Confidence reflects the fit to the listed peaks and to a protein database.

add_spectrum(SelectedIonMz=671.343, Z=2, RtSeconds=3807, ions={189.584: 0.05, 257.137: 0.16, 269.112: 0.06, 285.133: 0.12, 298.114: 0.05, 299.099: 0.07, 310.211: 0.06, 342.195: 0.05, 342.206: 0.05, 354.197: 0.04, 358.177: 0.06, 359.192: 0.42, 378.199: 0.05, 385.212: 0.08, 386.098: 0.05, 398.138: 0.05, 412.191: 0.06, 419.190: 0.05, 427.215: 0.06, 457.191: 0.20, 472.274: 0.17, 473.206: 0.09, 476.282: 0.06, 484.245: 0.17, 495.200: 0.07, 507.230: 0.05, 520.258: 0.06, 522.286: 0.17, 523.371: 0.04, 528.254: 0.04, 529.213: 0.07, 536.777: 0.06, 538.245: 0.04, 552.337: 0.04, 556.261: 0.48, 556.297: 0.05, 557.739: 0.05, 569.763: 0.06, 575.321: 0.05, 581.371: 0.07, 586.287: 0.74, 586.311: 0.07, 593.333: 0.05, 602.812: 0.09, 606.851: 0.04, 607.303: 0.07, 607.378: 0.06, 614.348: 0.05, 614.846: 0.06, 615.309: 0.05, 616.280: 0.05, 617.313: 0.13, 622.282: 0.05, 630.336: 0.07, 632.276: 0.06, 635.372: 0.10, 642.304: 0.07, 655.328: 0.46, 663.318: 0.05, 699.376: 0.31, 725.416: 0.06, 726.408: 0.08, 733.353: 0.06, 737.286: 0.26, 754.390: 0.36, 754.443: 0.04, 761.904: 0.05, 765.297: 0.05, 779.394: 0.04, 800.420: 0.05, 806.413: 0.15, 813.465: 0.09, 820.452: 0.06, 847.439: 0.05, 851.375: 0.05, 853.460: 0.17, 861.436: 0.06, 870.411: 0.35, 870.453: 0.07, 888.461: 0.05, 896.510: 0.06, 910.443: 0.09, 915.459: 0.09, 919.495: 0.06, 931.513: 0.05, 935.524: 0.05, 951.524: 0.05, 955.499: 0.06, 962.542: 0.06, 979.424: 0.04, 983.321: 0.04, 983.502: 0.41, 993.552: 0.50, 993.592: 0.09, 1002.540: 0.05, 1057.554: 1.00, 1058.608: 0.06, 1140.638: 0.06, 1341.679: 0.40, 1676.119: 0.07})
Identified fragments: a2 (257.137), b2 (285.133), a3 (354.197), internal-PM[Oxidation]L (358.177), y3 (359.192), b6²⁺ (378.199), y4 (472.274), b4 (529.213), internal-PM[Oxidation]LLD (586.287), y10²⁺ (602.812), b5 (642.304), b7-CH4SO (806.413), y7 (813.465), b7 (870.411), y8-CH4SO (896.510), b8-CH4SO (919.495), a8 (955.499), b8 (983.502), y9-CH4SO (993.552), y9 (1057.554), precursor (1341.679)
Match: HFPM[Oxidation]LLDIPDK - very strong
Mods: oxidation on M4; Explained intensity: 43%; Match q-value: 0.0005

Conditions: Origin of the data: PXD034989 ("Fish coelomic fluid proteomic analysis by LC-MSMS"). The proteins underwent trypsin digestion. Spectra from timsTOF Pro.